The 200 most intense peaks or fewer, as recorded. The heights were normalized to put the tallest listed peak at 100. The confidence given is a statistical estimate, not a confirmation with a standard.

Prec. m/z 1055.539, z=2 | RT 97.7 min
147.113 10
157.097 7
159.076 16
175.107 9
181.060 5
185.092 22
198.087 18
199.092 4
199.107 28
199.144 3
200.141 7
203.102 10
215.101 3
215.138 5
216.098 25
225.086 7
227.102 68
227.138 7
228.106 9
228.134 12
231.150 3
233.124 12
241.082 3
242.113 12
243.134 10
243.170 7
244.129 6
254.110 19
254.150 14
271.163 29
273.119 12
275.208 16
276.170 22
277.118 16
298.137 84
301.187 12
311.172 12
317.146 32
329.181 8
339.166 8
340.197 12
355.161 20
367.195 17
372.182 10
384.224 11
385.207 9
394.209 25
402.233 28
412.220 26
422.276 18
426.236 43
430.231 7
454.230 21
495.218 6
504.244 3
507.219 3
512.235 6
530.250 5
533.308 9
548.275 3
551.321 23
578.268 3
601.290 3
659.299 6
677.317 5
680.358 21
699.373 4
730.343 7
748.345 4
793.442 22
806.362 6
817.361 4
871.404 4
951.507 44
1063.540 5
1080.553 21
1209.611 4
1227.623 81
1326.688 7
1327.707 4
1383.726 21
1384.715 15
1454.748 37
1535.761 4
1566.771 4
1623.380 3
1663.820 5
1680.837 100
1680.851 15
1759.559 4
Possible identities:
1. TTGGLPEAGVFESALEEFKK - firm, 99%
Modified residues: none
Calculated monoisotopic mass: 2109.0630 Da
Backbone bonds with an ion: 15 of 19
From protein: ATP synthase subunit alpha (atpA, A0A0B6AST7)
Location: 477-496
Neutral mass: 2109.063 Da
Order taken from the database: P6-E7, S13-A14
Marked peaks:
internal PEA	298.14
y10	1227.62
y8	951.51
y13	1454.75
b4	317.15
a5	402.23
b5-H2O	412.22
internal TGG	216.10
y4	551.32
y6	793.44
b2-H2O	185.09
y9	1080.55
y5	680.36
y12	1383.73
internal PEAGV	454.23
internal PEAG	355.16
internal TGG-H2O	198.09
y3	422.28
y2	275.21
y15	1680.85
internal GGL	228.13
b3-H2O	242.11
b2	203.10
y1	147.11
y4-H2O	533.31
a2	175.11
internal TGGL	329.18
y11	1326.69
b5	430.23
y9-NH3	1063.54
y15-NH3	1663.82
y10-H2O	1209.61
internal TGG-H2O isotope	199.09
y14-NH3	1566.77

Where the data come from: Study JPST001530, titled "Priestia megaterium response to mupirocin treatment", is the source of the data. Derived from Priestia megaterium NBRC 15308 = ATCC 14581. The study examines the expression of two isoleucyl-tRNA synthetase genes (ileS1, constitutive; ileS2, stress-induced and conferring mupirocin resistance) in Priestia megaterium. Cells were grown under control conditions and with mupirocin, and their proteomes were analysed. Sample conditions: strain: NBRC 15308 (ATCC 14581). Protein digestion was performed with trypsin. Spectra were acquired on Q Exactive.